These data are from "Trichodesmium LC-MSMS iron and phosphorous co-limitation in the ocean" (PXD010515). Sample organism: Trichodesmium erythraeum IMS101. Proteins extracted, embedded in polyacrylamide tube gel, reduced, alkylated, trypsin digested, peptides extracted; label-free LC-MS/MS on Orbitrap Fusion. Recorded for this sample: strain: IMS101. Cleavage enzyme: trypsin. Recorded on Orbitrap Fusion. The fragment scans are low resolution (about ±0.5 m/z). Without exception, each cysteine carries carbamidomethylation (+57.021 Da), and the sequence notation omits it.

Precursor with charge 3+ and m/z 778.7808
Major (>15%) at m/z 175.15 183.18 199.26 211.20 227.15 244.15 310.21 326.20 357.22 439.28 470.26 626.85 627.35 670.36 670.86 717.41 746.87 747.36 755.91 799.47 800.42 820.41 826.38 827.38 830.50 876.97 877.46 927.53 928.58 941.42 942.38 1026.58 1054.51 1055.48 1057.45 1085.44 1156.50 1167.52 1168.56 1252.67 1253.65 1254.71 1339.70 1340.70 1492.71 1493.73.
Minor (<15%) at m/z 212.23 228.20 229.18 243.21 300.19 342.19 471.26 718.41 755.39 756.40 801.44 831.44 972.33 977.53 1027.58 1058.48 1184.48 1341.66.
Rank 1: ILQDILEGISPEVKPLVISDR
How sure: 99%
Modifications: none
Monoisotopic mass: 2333.3206 Da
Error: -0.0 ppm
Share of listed intensity explained: 35%
Cleavages seen: 11 of 20
Organism: Trichodesmium erythraeum
Assignments: y1+ = 175.15, a2+ = 199.26, b2+ = 227.15, b4+ = 470.26, y11++ = 627.35, y12++ = 670.86, y14++ = 755.91, y7+ = 799.47, y7+ iso1 = 800.42, y15++ = 820.41, y16++ = 876.97, y8+ = 927.53, b9-H2O+ = 977.53, y9+ = 1026.58, y19++ = 1054.51, y11+ = 1252.67, y12+ = 1339.70